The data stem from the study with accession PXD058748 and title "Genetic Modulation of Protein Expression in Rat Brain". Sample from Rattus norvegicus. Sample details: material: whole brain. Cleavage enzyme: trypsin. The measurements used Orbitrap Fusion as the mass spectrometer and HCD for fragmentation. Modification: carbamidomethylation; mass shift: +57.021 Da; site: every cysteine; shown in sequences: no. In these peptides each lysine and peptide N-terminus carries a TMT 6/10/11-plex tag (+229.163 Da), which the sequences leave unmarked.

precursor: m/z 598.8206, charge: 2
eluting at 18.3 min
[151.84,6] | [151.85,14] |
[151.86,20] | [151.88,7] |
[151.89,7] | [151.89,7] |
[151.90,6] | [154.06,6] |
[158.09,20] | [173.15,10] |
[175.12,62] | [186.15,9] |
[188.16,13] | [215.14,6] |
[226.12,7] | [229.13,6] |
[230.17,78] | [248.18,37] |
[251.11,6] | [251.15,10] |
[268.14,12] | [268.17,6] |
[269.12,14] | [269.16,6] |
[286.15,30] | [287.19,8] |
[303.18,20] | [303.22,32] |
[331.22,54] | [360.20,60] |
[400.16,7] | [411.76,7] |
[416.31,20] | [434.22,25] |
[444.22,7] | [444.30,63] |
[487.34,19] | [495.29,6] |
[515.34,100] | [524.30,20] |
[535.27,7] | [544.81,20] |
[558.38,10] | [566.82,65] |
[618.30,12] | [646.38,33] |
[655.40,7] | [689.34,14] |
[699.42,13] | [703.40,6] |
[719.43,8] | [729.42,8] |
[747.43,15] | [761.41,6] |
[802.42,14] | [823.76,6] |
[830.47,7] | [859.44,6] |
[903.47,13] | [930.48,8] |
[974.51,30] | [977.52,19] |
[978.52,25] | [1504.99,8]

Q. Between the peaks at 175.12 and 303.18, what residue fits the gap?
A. A residue mass of 128.06, that of glutamine (Q), matches the observed gap of 128.06.

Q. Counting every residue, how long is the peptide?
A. It has 8 residues.

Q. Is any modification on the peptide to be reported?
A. Yes. To report: oxidation on M6.

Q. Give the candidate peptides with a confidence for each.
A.
- TLAMTM(+15.99)QR - 0.95
- TLAM(+15.99)TMQR - 0.05
These differ only in where the modification sits.

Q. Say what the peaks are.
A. 158.09: y(1)-NH3+; 175.12: y(1)+; 230.17: cleaved tag; 286.15: y(2)-NH3+; 303.18: y(2)+; 303.22: a(1)+; 331.22: b(1)+; 416.31: a(2)+; 444.30: b(2)+; 487.34: a(3)+; 515.34: b(3)+; 566.82: prec-CH4SO++; 618.30: y(5)-CH4SO+; 646.38: b(4)+; 689.34: y(6)-CH4SO+; 719.43: a(5)+; 729.42: b(5)-H2O+; 747.43: b(5)+; 802.42: y(7)-CH4SO+; 830.47: b(6)-CH4SO+

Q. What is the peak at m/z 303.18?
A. The annotation at m/z 303.18 is y(2)+, which stands for the last 2 residues (QR), charge 1+.